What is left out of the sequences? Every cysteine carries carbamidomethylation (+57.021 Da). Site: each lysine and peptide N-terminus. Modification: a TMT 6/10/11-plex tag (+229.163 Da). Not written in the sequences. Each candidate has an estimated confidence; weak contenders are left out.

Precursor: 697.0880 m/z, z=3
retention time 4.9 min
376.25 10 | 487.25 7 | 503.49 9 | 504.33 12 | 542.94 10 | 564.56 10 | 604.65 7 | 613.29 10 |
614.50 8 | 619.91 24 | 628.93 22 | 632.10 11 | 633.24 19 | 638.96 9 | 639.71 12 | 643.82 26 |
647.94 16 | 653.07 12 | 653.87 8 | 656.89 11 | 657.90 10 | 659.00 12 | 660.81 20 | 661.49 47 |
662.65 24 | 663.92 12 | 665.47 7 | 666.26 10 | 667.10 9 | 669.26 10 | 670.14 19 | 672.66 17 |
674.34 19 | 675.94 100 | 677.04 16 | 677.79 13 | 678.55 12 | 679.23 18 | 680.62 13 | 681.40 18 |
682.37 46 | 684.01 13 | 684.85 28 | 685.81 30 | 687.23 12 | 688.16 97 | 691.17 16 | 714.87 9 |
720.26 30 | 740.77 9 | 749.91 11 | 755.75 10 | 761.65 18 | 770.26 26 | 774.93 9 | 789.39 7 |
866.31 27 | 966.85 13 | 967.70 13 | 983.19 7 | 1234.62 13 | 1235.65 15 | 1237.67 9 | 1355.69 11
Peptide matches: {"KAEPVTATLSEQK": "95%"}
Formula: C84[13C]12H164N19[15N]3O28
Theoretical neutral mass: 2088.2399 Da
Precursor error: +1.1 ppm
Matched intensity: 17%
Bond coverage: 6 of 12
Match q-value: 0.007
Source protein: Alpha/beta-tubulin-N-acetyltransferase 9 (Nat9, Q3UG98)
Protein's organism: Mus musculus
Precursor neutral mass: 2088.242 Da
Stretches of unproven order: K1-T6, A7-T8
Fragment assignments: y1 376.25 | y2-NH3 487.25 | y7 2+ 503.49 | y2 504.33 | b6 2+ 542.94 | b8-H2O 2+ 619.91 | b8 2+ 628.93 | y3 633.24 | b9 2+ 685.81 | prec-H2O 3+ 691.17 | y4 or b10-H2O 2+ 720.26

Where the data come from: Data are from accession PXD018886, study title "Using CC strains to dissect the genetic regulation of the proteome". Sample origin: Mus musculus. Sample details: material: liver; strain: Collaborative Cross inbred strains (mixed); mixed: 10 Collaborative Cross mice of both sexes plus pooled reference channel. Digested with trypsin. Data were collected with CID fragmentation on Orbitrap Fusion Lumos. Expect fragment mass errors of up to 0.5 m/z.